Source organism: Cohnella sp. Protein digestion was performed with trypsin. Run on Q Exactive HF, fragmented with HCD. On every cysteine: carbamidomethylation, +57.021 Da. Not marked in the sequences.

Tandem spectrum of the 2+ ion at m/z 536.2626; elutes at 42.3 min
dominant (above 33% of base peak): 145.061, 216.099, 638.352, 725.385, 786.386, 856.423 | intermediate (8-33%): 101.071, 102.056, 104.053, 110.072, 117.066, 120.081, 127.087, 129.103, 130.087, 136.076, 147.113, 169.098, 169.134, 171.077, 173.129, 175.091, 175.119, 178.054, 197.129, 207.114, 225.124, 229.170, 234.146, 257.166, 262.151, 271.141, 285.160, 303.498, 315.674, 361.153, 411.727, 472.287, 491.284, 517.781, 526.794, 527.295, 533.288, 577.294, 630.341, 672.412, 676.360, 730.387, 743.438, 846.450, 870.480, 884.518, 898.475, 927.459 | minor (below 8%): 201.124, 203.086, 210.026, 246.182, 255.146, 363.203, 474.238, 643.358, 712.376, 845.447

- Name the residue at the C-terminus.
  K (lysine).

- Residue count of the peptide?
  Number of residues: 11.

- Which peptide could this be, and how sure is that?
  SGAMSFGSISK 99%

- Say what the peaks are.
  147.113	y1
234.146	y2
491.284	y5
638.352	y6
725.385	y7
856.423	y8
927.459	y9
145.061	b2
216.099	b3
129.103	y1-18
130.087	y1-17
117.066	a2
173.129	SI-28 internal
175.091	AM-28 internal
201.124	SI internal
203.086	AM internal
104.053	imm. M
120.081	imm. F

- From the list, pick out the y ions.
  y1, y2, y5, y6, y7, y8 and y9.